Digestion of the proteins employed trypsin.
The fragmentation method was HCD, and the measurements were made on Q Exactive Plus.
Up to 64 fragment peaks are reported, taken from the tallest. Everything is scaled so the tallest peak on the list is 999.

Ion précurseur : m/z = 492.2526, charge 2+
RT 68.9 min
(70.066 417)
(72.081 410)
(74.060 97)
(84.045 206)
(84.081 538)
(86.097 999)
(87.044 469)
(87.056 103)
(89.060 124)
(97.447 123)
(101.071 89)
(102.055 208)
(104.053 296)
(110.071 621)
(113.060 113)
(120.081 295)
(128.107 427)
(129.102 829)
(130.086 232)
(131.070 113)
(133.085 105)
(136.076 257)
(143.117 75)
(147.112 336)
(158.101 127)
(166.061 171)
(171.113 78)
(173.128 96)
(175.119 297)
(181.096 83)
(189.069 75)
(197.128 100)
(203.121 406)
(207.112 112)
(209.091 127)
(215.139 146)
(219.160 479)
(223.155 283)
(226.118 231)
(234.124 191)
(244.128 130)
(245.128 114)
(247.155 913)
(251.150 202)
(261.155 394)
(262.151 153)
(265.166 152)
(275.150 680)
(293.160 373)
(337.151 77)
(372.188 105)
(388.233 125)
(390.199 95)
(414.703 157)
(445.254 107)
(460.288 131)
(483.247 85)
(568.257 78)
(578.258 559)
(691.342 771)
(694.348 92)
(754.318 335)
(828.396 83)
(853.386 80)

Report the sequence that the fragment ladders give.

Precursor at m/z 492.2526 and 2+, hence neutral mass 982.491 Da.

y fragments, read from the C-terminus, starting with one water and one proton (19.018):
y1 147.112: +128.094 = K
y2 261.155: +114.043 = N
y3 390.199: +129.044 = E
y5 578.258: +188.059 = a gap that could be G + M
y6 691.342: +113.084 = L/I
y7 828.396: +137.054 = H
MH+ exceeds the last y ion by 155.10, corresponding to L/I with the terminal +42.01

Partial sequence: (+42.01)-LHL[188.059]ENK. L is written for L/I.

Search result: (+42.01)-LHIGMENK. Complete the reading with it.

188.059 = GM (calculated 188.062)
Whole peptide: calculated 982.491 Da, measured 982.491.

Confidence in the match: 90%
Peak labels: 84.05 -> imm E-H2O, 84.08 -> imm K-NH3, 86.10 -> imm L/I, 87.06 -> imm N, 102.06 -> imm E, 104.05 -> imm M, 110.07 -> imm H, 128.11 -> a1, 129.10 -> y1-H2O, 130.09 -> y1-NH3, 143.12 -> internal-IG-CO, 147.11 -> y1, 171.11 -> internal-IG, 189.07 -> internal-GM, 223.16 -> internal-HI-CO, 244.13 -> y2-NH3, 251.15 -> internal-HI, 261.16 -> y2, 265.17 -> a2, 275.15 -> b2-H2O, 293.16 -> b2, 372.19 -> y3-H2O, 388.23 -> b3-H2O, 390.20 -> y3, 414.70 -> y7^2, 445.25 -> b4-H2O, 483.25 -> p-H2O^2, 578.26 -> y5, 691.34 -> y6, 828.40 -> y7